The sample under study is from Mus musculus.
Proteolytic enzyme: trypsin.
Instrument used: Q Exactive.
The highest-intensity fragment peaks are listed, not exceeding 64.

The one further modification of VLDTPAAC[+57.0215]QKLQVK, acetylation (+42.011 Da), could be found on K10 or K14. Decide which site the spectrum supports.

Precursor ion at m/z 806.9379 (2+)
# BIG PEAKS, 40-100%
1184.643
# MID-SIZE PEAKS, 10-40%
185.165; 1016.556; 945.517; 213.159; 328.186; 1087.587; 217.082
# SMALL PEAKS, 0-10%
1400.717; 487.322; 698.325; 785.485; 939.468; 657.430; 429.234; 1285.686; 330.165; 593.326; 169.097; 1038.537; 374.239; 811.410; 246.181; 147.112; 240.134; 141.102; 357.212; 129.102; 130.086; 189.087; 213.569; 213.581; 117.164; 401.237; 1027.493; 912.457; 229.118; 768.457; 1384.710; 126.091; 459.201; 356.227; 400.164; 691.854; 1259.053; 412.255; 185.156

y2 at 246.181, y3 at 374.239 and y4 at 487.322 can be matched with the modification on K10, but not with it on K14. The peptide is VLDTPAAC[+57.0215]QK[+42.0106]LQVK, with the modification on K10.

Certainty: very strong
Peak assignments: 126.091: imm. K(ac)-NH3 | 129.102: y1-H2O | 130.086: y1-NH3 | 141.102: int PA-CO | 147.112: y1 | 169.097: int PA | 185.165: a2 | 189.087: int DT-CO | 213.159: b2 | 217.082: int DT | 229.118: int LD | 240.134: int PAA | 246.181: y2 | 328.186: b3 | 330.165: int LDT | 356.227: y3-H2O | 357.212: y3-NH3 | 374.239: y3 | 400.164: int PAAC[+57.0215] | 401.237: a4 | 412.255: int QK[+42.0106]L | 429.234: b4 | 459.201: int C[+57.0215]QK[+42.0106] | 487.322: y4 | 657.430: y5 | 691.854: y12-H2O++ | 698.325: int PAAC[+57.0215]QK[+42.0106] | 768.457: y6-NH3 | 785.485: y6 | 945.517: y7 | 1016.556: y8 | 1087.587: y9 | 1184.643: y10 | 1285.686: y11 | 1400.717: y12